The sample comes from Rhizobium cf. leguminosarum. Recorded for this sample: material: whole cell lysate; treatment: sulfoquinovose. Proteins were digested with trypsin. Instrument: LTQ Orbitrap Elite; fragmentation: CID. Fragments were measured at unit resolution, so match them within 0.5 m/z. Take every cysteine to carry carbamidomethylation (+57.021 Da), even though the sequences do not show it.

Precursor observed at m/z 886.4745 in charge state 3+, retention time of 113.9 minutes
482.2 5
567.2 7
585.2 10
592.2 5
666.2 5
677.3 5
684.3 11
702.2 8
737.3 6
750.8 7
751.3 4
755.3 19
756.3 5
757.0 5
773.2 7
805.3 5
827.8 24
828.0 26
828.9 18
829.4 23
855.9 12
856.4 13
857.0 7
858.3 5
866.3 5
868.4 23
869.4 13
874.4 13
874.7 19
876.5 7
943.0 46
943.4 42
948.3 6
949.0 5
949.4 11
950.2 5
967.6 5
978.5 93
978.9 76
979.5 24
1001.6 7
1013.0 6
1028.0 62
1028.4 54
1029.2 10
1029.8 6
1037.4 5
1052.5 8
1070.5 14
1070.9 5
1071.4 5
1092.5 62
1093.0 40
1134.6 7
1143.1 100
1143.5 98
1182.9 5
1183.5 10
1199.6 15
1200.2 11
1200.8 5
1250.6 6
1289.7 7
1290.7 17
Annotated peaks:
876.5,y8
1070.5,y10 +GH
1183.5,y11 +I
677.3,y13++ +VA
829.4,y16++ +GVF
943.0,y18++ +ID
978.5,y19++ +A
1028.0,y20++ +V
1092.5,y21++ +E
1143.1,y22++ +T
1199.6,y23++ +I
1001.6,b10
1182.9,b24++
585.2,b6-H2O
684.3,b7-H2O
755.3,b8-H2O
868.4,b9-H2O
756.3,b8-H2O iso1
869.4,b9-H2O iso1
Proposed peptides: {"TGTITEVAIDGVFVAIGHAPATELFK": "firm, 99%"}
Molecular formula: C122H193N29O37
Mass error: -3.6 ppm
Bond coverage: 12 of 25
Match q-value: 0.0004
Protein match: Thioredoxin reductase (trxB, A0A7Y2W6X9)
Protein positions: 231-256
Neutral mass: 2656.402 Da
Order taken from the database: T1-T3, I9-D10, G11-F13, V14-A15, G17-H18, A19-L24, F25-K26